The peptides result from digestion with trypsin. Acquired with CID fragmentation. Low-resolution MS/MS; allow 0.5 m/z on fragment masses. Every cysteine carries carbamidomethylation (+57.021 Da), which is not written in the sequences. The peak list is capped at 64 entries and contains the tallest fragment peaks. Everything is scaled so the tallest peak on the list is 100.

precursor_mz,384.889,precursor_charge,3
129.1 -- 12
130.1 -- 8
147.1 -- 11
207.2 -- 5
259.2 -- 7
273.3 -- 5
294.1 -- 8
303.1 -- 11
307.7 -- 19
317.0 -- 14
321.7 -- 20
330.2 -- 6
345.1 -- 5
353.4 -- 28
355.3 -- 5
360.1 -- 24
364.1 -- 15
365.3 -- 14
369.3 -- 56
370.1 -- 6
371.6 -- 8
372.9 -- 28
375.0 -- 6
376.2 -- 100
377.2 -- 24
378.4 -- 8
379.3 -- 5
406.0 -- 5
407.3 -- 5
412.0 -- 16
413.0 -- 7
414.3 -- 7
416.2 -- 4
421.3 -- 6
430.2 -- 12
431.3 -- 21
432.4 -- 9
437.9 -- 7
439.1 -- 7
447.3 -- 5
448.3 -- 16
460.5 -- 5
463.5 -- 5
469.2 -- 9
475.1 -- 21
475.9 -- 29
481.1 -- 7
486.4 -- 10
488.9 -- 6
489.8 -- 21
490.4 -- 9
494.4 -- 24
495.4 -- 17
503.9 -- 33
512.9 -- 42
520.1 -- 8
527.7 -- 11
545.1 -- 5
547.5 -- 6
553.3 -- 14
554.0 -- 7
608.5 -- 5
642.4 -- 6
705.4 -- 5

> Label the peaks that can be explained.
[(129.1, "a(1) or y(1)-18"), (147.1, "y(1)"), (273.3, "b(4)(2+)"), (294.1, "y(2)"), (353.4, "y(6)(2+)"), (430.2, "b(7)(2+) or b(3)-18"), (431.3, "b(3)-17"), (448.3, "b(3)"), (494.4, "y(4)"), (503.9, "b(8)(2+)"), (608.5, "y(5)"), (705.4, "y(6)")]

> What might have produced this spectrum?
RKYPNISFK (prob. 99%)